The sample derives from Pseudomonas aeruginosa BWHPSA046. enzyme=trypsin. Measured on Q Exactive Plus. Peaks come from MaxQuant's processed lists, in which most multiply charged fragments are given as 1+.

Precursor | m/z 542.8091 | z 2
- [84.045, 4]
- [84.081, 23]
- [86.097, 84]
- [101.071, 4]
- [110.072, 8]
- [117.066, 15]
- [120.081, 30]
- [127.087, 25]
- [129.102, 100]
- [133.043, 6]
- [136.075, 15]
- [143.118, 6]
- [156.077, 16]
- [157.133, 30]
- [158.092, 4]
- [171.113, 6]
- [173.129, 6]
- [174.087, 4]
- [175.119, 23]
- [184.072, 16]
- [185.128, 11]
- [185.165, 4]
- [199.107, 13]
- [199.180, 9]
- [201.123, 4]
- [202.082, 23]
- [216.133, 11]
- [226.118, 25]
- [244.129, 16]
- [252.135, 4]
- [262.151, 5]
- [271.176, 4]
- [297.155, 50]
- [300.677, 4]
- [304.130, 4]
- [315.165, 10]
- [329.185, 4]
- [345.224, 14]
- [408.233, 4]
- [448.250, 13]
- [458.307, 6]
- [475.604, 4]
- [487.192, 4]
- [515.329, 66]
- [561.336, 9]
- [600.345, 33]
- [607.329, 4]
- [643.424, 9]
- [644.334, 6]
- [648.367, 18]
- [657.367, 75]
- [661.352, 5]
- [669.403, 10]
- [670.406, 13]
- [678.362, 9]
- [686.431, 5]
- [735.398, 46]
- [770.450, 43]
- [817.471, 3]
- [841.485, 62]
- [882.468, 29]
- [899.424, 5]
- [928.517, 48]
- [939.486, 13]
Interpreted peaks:
| m/z | ion |
|---|---|
| 129.10 | a1 |
| 86.10 | imm(L/I) |
| 657.37 | y7 |
| 841.49 | y9 |
| 297.16 | b3-H2O |
| 928.52 | y10 |
| 770.45 | y8 |
| 600.35 | y6 |
| 157.13 | internal AL-CO |
| 226.12 | b2-H2O |
| 175.12 | y1 |
| 244.13 | b2 |
| 216.13 | a2 |
| 185.13 | internal AL |
| 315.17 | b3 |
| 678.36 | b8-H2O |
| 171.11 | internal LG |
| 143.12 | internal LG-CO |
| 300.68 | y6 2+ |
| 329.19 | y7 2+ |
| 158.09 | y1-NH3 |
Call: (cam)-VSALGPGGLTR
Estimated probability: 0.80
Observed mass: 1083.604 Da